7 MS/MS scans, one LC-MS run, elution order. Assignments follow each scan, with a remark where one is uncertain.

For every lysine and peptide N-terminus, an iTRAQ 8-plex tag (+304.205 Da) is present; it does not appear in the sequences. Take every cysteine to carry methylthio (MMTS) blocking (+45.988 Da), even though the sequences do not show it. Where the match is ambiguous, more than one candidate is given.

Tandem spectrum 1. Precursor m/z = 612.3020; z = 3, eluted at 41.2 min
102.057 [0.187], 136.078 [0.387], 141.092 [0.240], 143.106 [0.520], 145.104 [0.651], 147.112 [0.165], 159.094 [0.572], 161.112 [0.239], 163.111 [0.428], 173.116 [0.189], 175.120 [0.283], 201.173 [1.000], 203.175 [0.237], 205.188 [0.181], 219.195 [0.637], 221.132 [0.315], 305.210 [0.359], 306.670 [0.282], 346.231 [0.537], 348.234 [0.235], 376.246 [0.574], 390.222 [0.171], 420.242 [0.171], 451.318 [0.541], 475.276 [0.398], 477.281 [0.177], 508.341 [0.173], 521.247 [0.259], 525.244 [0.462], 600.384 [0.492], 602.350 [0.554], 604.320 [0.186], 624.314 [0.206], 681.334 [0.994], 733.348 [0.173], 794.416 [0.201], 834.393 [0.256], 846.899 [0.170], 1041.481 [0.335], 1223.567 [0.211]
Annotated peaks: no ion series assigned
Ranked matches: no reliable match

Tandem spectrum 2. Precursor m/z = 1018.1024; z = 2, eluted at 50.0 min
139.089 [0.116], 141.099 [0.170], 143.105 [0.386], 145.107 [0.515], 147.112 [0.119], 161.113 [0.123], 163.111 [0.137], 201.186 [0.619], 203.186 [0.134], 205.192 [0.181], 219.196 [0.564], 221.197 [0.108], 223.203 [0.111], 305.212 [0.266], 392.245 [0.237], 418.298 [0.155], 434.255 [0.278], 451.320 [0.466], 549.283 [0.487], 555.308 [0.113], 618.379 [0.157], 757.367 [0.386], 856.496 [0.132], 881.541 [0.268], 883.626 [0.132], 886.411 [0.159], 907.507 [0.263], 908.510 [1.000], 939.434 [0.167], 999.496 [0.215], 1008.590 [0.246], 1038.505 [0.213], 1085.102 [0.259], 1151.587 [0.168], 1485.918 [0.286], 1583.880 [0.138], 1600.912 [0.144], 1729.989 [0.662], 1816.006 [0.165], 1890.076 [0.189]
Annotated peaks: y1 451.320, y2 883.626, y8 1485.918, b1 434.255, b2 549.283, b6 939.434, b7 1038.505, b8 1151.587, b9 1583.880, precursor-H2O²⁺ 1008.590, whole tag 305.212
Ranked matches:
  EDGGFEVIKK isolated at M+1 | 99%
Monoisotopic mass: 2033.1925 Da | Intensity explained: 27% | Bonds covered: 6 of 9

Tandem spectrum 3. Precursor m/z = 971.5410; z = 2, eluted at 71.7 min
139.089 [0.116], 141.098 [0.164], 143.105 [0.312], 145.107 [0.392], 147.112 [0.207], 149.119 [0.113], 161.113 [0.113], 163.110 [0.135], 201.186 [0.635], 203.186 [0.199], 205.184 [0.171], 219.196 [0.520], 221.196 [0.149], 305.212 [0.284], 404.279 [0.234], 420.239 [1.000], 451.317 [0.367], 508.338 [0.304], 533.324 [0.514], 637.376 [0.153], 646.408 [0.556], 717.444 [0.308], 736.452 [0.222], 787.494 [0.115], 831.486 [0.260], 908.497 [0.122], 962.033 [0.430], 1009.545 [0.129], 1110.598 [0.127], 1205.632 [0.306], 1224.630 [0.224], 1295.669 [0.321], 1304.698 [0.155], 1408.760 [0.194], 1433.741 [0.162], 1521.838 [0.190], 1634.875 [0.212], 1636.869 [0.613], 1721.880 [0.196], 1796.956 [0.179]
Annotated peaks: y9 1110.598, y10 1224.630, y11 1295.669, y12 1408.760, y13 1521.838, b1 420.239, b2 533.324, b3 646.408, b4 717.444, b5 831.486, precursor-H2O²⁺ 962.033, whole tag 305.212
Ranked matches:
  DIIANGLYGLRFER isolated at M+1 | 40%
  DLLGSQSIEENK isolated at M+1 | 20%
The evidence is split between these peptides.

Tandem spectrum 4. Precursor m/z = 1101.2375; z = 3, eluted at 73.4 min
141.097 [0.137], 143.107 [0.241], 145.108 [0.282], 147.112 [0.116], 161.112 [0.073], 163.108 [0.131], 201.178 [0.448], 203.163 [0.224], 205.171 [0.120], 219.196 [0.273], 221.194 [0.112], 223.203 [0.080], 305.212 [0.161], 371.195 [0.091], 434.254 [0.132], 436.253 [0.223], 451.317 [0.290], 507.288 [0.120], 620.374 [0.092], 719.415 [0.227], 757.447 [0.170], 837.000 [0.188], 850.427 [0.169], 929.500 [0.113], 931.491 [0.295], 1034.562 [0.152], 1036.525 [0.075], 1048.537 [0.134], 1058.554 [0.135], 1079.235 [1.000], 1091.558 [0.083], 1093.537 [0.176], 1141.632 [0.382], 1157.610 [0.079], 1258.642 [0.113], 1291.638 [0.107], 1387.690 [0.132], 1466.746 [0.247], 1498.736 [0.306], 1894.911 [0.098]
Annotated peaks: y1 451.317, y3 719.415, y5 931.491, y7 1141.632, y9²⁺ 837.000, b1 436.253, b2 507.288, b3 620.374, b5 850.427, b7 1036.525, b8 1093.537, b19²⁺ 1291.638, whole tag 305.212
Ranked matches:
  MAIDDSVGM[Oxidation]SGEDVKPLPDHMK isolated at M+1 | 99%
Monoisotopic mass: 3299.6968 Da | Intensity explained: 32% | Bonds covered: 11 of 21

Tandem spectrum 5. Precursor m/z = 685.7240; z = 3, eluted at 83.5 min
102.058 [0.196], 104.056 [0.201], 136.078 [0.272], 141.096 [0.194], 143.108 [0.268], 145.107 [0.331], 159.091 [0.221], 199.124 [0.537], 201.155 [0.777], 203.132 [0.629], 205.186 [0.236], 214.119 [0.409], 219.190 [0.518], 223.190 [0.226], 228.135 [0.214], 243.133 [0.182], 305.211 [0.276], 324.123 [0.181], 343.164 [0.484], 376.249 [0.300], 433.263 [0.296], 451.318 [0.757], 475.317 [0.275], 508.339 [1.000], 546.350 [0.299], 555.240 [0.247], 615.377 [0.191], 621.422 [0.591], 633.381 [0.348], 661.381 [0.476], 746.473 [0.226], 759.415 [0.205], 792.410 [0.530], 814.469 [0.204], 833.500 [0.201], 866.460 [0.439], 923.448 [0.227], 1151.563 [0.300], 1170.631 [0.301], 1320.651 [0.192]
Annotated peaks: y1 451.318, y2 508.339, y3 621.422, b1 376.249, b2 475.317, b3 546.350, b4 633.381, b5 746.473, b6 833.500, b11 1320.651, b4-H2O 615.377, whole tag 305.211
Ranked matches:
  AVASISAGN[Deamidated]DELIGK isolated at M+1 | 90%
Monoisotopic mass: 2053.1517 Da | Intensity explained: 33% | Bonds covered: 10 of 14 | Protein match: RuBisCO large subunit-binding protein subunit alpha (Lalb_Chr19g0137081, A0A6A4NV51)

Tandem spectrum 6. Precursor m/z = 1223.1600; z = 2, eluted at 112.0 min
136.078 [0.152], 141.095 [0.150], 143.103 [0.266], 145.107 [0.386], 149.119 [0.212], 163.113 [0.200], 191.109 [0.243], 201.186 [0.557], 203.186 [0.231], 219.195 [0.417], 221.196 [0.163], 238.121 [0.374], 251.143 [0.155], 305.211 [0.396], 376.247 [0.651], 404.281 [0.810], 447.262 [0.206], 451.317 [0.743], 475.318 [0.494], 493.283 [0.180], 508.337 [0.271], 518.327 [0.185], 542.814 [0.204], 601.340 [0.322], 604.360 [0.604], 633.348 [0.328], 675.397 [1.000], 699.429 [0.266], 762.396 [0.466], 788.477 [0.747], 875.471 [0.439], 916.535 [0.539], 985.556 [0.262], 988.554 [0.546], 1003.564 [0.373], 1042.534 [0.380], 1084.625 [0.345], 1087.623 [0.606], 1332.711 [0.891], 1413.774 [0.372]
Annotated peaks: y1 451.317, y3 699.429, y7 1042.534, b1 404.281, b2 518.327, b3 633.348, b4 762.396, b7 1087.623, whole tag 305.211
Ranked matches:
  VNDEVLLLSDGNGDFTK isolated at M+1 | 95%
Monoisotopic mass: 2443.3056 Da | Intensity explained: 26% | Bonds covered: 8 of 16

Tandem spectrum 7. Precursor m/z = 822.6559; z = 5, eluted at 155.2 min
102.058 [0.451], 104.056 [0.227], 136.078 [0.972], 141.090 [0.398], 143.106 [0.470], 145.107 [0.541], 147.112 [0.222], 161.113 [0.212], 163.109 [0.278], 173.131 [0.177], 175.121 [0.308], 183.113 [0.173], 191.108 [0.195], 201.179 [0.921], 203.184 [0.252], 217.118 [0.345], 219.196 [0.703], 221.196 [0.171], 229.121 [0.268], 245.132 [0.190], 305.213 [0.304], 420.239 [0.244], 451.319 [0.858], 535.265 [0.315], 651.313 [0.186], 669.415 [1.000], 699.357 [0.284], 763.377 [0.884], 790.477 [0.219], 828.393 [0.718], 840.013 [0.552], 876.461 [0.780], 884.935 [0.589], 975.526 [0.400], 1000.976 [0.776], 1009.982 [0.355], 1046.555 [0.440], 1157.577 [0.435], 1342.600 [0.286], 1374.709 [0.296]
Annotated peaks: y1 451.319, y6²⁺ 669.415, y8²⁺ 790.477, y9²⁺ 840.013, b1 420.239, b2 535.265, b7²⁺ 699.357, b9²⁺ 828.393, b10²⁺ 884.935, b12²⁺ 1009.982, b12-H2O²⁺ 1000.976, b15-H2O²⁺ 1157.577, Y immonium 136.078, whole tag 305.213
Ranked matches:
  N[Deamidated]DDEDAKEELYSLVTVVEIPKDELK | 90%
Monoisotopic mass: 4108.2390 Da | Mass error: +1.0 ppm | Intensity explained: 44% | Bonds covered: 10 of 24

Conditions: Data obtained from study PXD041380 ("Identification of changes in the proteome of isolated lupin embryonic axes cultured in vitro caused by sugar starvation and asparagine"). The study's record names Lupinus albus and Lupinus mutabilis. Axes ground in liquid nitrogen, Tris buffer extraction, TCA/acetone precipitation, FASP digestion, iTRAQ 8plex labelling, pooled, high-pH reversed-phase fractionation (25 fractions), LC-MS/MS on Q Exactive. Proteolytic enzyme: trypsin. Data were collected on Q Exactive.